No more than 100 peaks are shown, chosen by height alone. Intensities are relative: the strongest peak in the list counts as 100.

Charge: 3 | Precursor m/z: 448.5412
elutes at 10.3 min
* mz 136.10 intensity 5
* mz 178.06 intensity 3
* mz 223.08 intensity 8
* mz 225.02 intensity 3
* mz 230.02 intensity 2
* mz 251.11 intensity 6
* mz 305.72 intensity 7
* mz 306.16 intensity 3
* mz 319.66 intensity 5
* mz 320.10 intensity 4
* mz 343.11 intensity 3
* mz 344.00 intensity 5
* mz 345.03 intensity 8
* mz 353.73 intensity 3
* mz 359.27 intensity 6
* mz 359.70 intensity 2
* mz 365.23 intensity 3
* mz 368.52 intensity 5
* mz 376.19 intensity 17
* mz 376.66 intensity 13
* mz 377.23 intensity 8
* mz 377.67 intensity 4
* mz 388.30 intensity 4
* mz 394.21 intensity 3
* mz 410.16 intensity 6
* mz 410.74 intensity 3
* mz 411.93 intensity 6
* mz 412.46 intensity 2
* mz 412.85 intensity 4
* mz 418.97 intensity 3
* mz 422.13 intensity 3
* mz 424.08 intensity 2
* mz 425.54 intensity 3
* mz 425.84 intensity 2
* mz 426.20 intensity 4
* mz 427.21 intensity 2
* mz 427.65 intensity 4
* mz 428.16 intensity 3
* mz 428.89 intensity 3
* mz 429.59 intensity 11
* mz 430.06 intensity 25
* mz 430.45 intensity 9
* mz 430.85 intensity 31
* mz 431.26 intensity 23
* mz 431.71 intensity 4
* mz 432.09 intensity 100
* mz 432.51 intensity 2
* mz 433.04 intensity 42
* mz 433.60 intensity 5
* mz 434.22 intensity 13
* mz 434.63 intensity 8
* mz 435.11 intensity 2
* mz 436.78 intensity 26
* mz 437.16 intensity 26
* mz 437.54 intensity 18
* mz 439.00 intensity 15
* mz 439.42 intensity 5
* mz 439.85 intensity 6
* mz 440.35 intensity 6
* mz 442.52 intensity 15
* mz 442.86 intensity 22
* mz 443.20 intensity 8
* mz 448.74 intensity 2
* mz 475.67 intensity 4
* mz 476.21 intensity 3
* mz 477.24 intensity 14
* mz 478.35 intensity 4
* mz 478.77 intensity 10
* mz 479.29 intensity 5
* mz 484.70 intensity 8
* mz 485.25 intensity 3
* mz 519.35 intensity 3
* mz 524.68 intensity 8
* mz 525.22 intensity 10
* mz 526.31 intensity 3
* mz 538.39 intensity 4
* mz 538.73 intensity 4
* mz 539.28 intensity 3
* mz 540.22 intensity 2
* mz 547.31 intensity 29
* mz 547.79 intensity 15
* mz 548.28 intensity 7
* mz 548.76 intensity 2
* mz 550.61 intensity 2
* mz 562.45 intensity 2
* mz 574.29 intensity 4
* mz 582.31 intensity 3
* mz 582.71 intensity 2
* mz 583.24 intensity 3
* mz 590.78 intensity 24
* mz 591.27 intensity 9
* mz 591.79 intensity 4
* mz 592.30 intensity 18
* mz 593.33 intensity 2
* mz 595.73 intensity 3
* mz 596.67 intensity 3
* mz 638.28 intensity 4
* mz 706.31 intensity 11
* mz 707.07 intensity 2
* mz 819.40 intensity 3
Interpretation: YSHHINDTSNR
Confidence: very high
Calculated monoisotopic mass: 1342.6014 Da
Matched intensity: 23%
Backbone bonds with an ion: 8 of 10
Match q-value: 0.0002
Protein: Glutamate synthase (Ferredoxin) (Blon_1482, B7GRY3)
Taxon: Bifidobacterium longum
Precursor neutral mass: 1342.602 Da
Stretches of unproven order: S9-R11
Fragment annotation: 376.19 (y3+), 477.24 (y4+), 592.30 (y5+), 706.31 (y6+), 819.40 (y7+), 478.77 (y8++), 547.31 (y9++), 590.78 (y10++), 251.11 (b2+), 525.22 (b4+), 638.28 (b5+), 376.66 (b6++), 223.08 (a2+), 442.86 (precursor-H2O+++), 478.35 (y4+ isotope), 526.31 (b4+ isotope), 593.33 (y5+ isotope)

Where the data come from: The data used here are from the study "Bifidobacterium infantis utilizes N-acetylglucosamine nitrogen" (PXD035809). The study's record names Bifidobacterium longum subsp. infantis and Bifidobacterium longum subsp. infantis ATCC 15697 = JCM 1222 = DSM 20088. Sample conditions: strain: ATCC 15697 (UMA 272); material: cells; medium: modified MRS with L-cysteine 0.03% only; time: mid-exponential phase. Protease used: trypsin. The data come from Orbitrap Fusion. Fragment tolerance: 0.5 m/z.